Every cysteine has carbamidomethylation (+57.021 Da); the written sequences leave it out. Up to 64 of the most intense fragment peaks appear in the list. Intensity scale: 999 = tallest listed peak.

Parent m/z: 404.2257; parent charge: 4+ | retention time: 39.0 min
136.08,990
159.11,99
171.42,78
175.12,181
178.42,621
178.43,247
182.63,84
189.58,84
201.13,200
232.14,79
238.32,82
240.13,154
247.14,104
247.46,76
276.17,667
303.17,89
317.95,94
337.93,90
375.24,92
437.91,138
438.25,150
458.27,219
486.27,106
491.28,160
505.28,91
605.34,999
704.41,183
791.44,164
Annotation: 175.12 (y(1)) | 276.17 (y(2)) | 375.24 (y(3)) | 458.27 (y(4)) | 605.34 (y(5)) | 303.17 (y(5)++) | 704.41 (y(6)) | 791.44 (y(7)) | 505.28 (b(8)++) | 247.14 (int VF) | 136.08 (imm Y)
Candidates, best first: {"YKQKFQSVFT[Dehydrated]VTR": 0.90}
Modifications: dehydration on T10 | Molecular formula: C76H116N20O19 | Precursor error: +0.7 ppm | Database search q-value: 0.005

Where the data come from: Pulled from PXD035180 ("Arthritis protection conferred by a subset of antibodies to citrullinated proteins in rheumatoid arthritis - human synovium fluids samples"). The sample comes from Homo sapiens. Recorded for this sample: material: synovial fluid, immunoprecipitated; clinical group: rheumatoid arthritis. The protein sample was treated with trypsin for digestion. For these measurements the instrument was Orbitrap Fusion Lumos and fragmentation was done by HCD.